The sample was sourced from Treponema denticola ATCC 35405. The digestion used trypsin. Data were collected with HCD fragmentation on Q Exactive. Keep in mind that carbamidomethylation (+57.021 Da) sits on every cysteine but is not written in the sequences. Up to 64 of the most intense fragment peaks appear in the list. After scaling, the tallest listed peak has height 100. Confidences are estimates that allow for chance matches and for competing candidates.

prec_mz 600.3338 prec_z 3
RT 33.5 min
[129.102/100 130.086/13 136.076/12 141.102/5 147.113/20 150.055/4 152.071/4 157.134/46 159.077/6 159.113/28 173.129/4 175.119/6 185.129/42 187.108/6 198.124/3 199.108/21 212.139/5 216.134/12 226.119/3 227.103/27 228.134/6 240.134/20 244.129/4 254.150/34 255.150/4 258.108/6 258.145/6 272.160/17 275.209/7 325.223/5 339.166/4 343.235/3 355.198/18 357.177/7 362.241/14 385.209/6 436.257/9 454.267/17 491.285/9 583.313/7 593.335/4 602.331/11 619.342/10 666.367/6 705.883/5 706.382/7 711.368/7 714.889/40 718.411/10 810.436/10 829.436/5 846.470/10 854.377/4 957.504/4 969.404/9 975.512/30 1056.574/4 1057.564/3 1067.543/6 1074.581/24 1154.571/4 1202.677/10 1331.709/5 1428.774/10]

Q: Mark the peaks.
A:
147.113,y1 +K
275.209,y2 +K
362.241,y3 +S
491.285,y4 +E
619.342,y5 +Q
718.411,y6 +V
846.470,y7 +Q
975.512,y8 +E
1074.581,y9 +V
1202.677,y10 +K
1331.709,y11 +E
666.367,y11++
1428.774,y12 +P
714.889,y12++
185.129,b2 +IA
272.160,b3 +S
129.102,y1-H2O
130.086,y1-NH3
829.436,y7-NH3
957.504,y8-H2O
1056.574,y9-H2O
1057.564,y9-NH3
593.335,y10-NH3++
705.883,y12-H2O++
706.382,y12-NH3++
254.150,b3-H2O
157.134,a2
159.077,int. AS
159.113,int. SV-CO
187.108,int. SV
198.124,int. SK-H2O
199.108,int. PE-CO
216.134,int. SK
227.103,int. PE
228.134,int. QV
240.134,int. EK-H2O
258.108,int. EQ
258.145,int. EK
339.166,int. VEQ-H2O
355.198,int. PEK
357.177,int. VEQ
454.267,int. VPEK
583.313,int. PEKVE
711.368,int. PEKVEQ

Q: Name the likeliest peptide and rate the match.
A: IASVPEKVEQVQESKK - high, 99%